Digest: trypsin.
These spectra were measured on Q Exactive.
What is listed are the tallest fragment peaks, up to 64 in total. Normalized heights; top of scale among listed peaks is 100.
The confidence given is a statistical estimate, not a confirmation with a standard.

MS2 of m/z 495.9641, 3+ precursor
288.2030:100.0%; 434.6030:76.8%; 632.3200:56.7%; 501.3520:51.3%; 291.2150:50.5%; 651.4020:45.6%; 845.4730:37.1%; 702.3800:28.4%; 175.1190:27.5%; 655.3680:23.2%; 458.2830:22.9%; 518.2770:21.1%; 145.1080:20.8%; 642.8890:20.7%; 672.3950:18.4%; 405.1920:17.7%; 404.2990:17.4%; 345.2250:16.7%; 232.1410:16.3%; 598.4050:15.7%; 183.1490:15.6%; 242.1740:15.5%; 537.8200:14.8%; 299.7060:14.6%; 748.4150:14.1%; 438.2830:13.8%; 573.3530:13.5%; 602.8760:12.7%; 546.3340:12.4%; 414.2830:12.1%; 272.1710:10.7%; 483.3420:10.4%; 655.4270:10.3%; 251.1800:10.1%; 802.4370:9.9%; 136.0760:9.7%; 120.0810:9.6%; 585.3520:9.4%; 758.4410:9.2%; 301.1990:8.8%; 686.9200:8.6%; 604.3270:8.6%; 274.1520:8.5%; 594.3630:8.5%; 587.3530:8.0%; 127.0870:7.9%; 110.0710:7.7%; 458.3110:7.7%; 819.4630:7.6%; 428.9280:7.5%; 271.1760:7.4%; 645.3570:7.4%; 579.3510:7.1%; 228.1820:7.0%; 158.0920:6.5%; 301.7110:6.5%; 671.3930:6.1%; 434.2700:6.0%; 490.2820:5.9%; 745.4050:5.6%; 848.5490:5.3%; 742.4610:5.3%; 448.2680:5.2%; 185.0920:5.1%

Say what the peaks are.
y1 = 175.1190, y2 = 272.1710, y5 = 672.3950, y6 = 819.4630, y7^2 = 546.3340, y8^2 = 602.8760, y9^2 = 651.4020, y9^3 = 434.6030, y10^2 = 686.9200, y10^3 = 458.2830, b2 = 185.0920, y1-17 = 158.0920, y5-17 = 655.3680, y6-17 = 802.4370, y7-17^2 = 537.8200, y8-17^2 = 594.3630, y9-17^2 = 642.8890, internal PIK(itraq4) = 483.3420, imm. F = 120.0810, whole tag = 145.1080

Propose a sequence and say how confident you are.
(ac)-AAPIK(itraq4)FPFRPR
Posterior probability: 0.99